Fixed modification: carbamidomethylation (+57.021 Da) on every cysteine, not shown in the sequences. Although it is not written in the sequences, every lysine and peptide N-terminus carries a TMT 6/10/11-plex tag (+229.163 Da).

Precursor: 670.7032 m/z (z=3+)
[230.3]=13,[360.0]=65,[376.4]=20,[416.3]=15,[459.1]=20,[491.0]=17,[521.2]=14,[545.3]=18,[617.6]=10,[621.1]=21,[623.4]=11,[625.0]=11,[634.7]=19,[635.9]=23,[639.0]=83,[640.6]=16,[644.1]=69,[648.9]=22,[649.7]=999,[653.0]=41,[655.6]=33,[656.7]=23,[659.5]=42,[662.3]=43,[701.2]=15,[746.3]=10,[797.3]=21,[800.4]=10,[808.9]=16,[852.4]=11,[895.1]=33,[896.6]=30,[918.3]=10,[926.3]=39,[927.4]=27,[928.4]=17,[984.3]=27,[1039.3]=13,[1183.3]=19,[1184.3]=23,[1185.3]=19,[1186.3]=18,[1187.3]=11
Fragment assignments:
360.0 y4++
655.6 y9++
Candidate peptides:
1. TLQEVTEM[Oxidation]DSVKR	highly likely, 90%
Mods: oxidation on M8
Precursor error: +0.4 ppm
Bonds covered: 2 of 12
Protein: Epiplakin (EPPK1, P58107)
Observed mass: 2009.088 Da

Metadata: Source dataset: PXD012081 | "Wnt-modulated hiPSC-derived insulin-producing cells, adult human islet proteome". Organism(s): Homo sapiens. Recorded for this sample: run type: fraction series; material: hiPSC-derived pancreatic endocrine cells and adult pancreatic islets (mixed in TMT pool); extract: basic pH reversed-phase peptide fraction. Digestion enzyme: trypsin. Instrument = Orbitrap Fusion; fragmentation = CID. Low-resolution MS/MS; allow 0.5 m/z on fragment masses.